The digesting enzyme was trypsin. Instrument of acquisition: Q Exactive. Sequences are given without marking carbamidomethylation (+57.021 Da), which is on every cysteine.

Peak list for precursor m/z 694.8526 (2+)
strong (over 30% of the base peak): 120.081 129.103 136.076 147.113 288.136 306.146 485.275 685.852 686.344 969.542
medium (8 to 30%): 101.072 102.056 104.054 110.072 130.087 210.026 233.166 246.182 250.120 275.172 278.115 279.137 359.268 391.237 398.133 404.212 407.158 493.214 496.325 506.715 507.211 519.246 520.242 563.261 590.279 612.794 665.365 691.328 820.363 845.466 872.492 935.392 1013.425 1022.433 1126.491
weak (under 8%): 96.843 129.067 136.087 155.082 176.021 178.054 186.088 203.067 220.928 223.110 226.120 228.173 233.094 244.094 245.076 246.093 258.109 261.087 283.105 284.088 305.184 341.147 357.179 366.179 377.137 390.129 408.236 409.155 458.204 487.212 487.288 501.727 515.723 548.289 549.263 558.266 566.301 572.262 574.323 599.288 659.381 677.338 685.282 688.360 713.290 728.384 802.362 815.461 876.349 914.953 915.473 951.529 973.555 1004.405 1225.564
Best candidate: QGDDKWYHIVK
How sure: 0.99
PTMs: none | Molecular formula: C64H93N17O18 | Precursor mass error: +1.6 ppm | Intensity explained: 39% | Bonds covered: 8 of 10 | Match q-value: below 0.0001 | Precursor neutral mass: 1387.691 Da | Order not fixed by the main ion series: Q1-G2
What each peak is: y1 (147.11) | y2 (246.18) | y3 (359.27) | y4 (496.33) | y5 (659.38) | y6 (845.47) | y7 (973.56) | y7^2+ (487.29) | b2 (186.09) | b8^2+ (515.72) | b9^2+ (572.26) | y1-H2O (129.10) | y1-NH3 (130.09) | y2-H2O (228.17) | b3-H2O (283.11) | b3-NH3 (284.09) | b4-H2O (398.13) | b6-NH3 (713.29) | b7-NH3 (876.35) | b8-NH3 (1013.43) | b8-H2O^2+ (506.72) | b8-NH3^2+ (507.21) | b9-NH3 (1126.49) | b9-H2O^2+ (563.26) | b10-NH3 (1225.56) | b10-H2O^2+ (612.79) | a1 (101.07) | prec-H2O^2+ (685.85) | prec-NH3^2+ (686.34) | internal-WYH (487.21) | Imm-H (110.07) | Imm-Y (136.08)